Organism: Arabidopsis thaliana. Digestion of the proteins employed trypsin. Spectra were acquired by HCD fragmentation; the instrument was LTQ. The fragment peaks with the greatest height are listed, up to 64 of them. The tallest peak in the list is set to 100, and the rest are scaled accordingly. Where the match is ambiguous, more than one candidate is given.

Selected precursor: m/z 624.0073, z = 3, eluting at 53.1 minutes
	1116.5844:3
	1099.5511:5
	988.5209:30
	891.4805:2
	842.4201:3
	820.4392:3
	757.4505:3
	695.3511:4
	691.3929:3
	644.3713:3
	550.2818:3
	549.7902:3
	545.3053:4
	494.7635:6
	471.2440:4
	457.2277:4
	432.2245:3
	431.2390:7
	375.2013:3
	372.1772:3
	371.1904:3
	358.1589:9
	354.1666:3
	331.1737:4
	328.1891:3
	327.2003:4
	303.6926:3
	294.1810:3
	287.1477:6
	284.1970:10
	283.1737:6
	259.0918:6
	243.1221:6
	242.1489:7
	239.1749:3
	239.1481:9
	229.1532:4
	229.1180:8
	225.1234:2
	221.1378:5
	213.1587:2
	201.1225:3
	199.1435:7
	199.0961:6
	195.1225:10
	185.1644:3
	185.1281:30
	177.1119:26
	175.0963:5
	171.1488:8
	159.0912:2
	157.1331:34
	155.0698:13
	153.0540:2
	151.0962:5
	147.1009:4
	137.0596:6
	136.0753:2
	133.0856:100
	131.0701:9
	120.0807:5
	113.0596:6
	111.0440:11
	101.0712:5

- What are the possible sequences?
  ALVVEELQPAEFLHFK
Posterior probability: 0.99
Next best: none

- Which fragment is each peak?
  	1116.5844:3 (y9)
	1099.5511:5 (y9-NH3)
	988.5209:30 (y8)
	891.4805:2 (y7)
	842.4201:3 (?)
	820.4392:3 (y6)
	757.4505:3 (?)
	695.3511:4 (PAEFLH internal)
	691.3929:3 (y5)
	644.3713:3 (?)
	550.2818:3 (y9-NH3 2+)
	549.7902:3 (y9-H2O 2+)
	545.3053:4 (?)
	494.7635:6 (y8 2+)
	471.2440:4 (VEEL internal)
	457.2277:4 (VVEE internal)
	432.2245:3 (?)
	431.2390:7 (y3)
	375.2013:3 (?)
	372.1772:3 (EEL internal)
	371.1904:3 (ELQ internal)
	358.1589:9 (VEE internal)
	354.1666:3 (EEL-H2O internal)
	331.1737:4 (?)
	328.1891:3 (VVE internal)
	327.2003:4 (?)
	303.6926:3 (?)
	294.1810:3 (y2)
	287.1477:6 (?)
	284.1970:10 (b3)
	283.1737:6 (?)
	259.0918:6 (?)
	243.1221:6 (?)
	242.1489:7 (?)
	239.1749:3 (?)
	239.1481:9 (?)
	229.1532:4 (?)
	229.1180:8 (?)
	225.1234:2 (?)
	221.1378:5 (?)
	213.1587:2 (?)
	201.1225:3 (?)
	199.1435:7 (?)
	199.0961:6 (?)
	195.1225:10 (?)
	185.1644:3 (?)
	185.1281:30 (b2)
	177.1119:26 (?)
	175.0963:5 (?)
	171.1488:8 (?)
	159.0912:2 (?)
	157.1331:34 (a2)
	155.0698:13 (?)
	153.0540:2 (?)
	151.0962:5 (?)
	147.1009:4 (?)
	137.0596:6 (?)
	136.0753:2 (?)
	133.0856:100 (?)
	131.0701:9 (?)
	120.0807:5 (immonium F)
	113.0596:6 (?)
	111.0440:11 (?)
	101.0712:5 (immonium Q)

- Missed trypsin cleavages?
  The peptide contains none.

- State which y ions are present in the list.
  y2, y3, y5, y6, y7, y8 and y9.